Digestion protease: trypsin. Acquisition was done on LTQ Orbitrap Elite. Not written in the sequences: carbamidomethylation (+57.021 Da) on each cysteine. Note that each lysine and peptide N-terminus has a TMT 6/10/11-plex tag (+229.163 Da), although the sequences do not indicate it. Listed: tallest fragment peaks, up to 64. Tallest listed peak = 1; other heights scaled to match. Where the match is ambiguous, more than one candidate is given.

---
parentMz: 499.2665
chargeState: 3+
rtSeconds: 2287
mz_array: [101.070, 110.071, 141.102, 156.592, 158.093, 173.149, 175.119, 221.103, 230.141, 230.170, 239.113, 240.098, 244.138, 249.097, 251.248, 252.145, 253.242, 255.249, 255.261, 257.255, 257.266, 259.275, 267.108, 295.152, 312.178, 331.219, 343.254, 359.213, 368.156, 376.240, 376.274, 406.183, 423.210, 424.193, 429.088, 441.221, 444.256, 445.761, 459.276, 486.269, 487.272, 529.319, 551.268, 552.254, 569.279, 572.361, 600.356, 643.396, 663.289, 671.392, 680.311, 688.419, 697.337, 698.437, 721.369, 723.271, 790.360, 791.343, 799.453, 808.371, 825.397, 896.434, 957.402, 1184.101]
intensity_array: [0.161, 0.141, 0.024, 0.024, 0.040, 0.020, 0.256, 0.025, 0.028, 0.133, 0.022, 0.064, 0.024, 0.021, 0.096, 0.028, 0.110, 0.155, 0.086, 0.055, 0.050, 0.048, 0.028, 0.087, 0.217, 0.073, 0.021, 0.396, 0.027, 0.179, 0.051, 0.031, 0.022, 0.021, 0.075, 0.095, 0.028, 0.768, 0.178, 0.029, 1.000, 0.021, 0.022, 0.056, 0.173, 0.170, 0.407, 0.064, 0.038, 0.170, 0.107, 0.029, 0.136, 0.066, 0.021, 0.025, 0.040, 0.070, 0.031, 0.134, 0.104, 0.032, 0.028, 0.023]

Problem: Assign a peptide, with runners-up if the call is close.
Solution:
#1 EQLAQQQEHR 99%

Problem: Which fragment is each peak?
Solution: {"y1": 175.12, "y2": 312.18, "y2(2+)": 156.59, "y3": 441.22, "y4": 569.28, "y5": 697.34, "y6": 825.40, "y7": 896.43, "b1": 359.21, "b2": 487.27, "b3": 600.36, "b4": 671.39, "b5": 799.45, "y1-17": 158.09, "y2-17": 295.15, "y3-18": 423.21, "y3-17": 424.19, "y4-18": 551.27, "y4-17": 552.25, "y5-17": 680.31, "y6-17": 808.37, "a1": 331.22, "a2": 459.28, "a3": 572.36, "a4": 643.40, "int EH-28": 239.11, "int EH-18": 249.10, "int EH": 267.11, "Imm-Q": 101.07, "Imm-H": 110.07, "cleaved tag": 230.17}

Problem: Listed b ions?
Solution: b1, b2, b3, b4 and b5.

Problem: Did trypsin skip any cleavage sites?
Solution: No missed cleavages.